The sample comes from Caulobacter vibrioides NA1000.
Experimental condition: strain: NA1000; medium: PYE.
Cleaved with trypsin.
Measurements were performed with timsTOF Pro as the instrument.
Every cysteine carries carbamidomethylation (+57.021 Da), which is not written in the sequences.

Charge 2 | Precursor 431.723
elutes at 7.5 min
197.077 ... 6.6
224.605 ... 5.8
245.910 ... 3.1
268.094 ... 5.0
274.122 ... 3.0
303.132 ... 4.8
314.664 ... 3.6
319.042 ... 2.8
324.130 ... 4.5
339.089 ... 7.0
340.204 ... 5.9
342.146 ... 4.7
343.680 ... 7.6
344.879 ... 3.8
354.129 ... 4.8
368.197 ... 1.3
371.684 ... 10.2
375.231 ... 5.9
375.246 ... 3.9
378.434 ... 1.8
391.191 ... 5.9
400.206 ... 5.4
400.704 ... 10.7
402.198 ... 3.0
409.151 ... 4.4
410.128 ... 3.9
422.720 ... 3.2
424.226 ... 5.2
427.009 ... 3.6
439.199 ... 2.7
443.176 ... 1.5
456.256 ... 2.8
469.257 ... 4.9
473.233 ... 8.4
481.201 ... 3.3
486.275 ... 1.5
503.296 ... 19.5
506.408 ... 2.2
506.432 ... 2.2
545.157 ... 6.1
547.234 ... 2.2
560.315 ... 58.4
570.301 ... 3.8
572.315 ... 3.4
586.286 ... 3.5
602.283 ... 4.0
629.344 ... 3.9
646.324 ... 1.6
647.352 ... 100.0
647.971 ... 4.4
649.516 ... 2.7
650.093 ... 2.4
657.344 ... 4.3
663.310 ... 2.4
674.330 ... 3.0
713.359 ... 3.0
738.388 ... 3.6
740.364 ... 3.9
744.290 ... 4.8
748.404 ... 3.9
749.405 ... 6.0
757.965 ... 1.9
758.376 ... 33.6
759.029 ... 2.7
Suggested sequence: NTSGGATVR
Conf.: confident
Formula: C33H59N13O14
Theoretical neutral mass: 861.4304 Da
Explained intensity: 45%
Bonds covered: 5 of 8
Protein's organism: Caulobacter vibrioides
Stretches of unproven order: G5-A6, T7-R9
Fragment assignments:
| m/z | ion |
|---|---|
| 647.352 | y7 |
| 560.315 | y6 |
| 503.296 | y5 |
| 375.231 | y3 |
| 303.132 | b3 |
| 342.146 | b4-18 |
| 629.344 | y7-18 |
| 748.404 | y8 |
| 422.720 | prec-18^2 |
| 486.275 | y5-17 |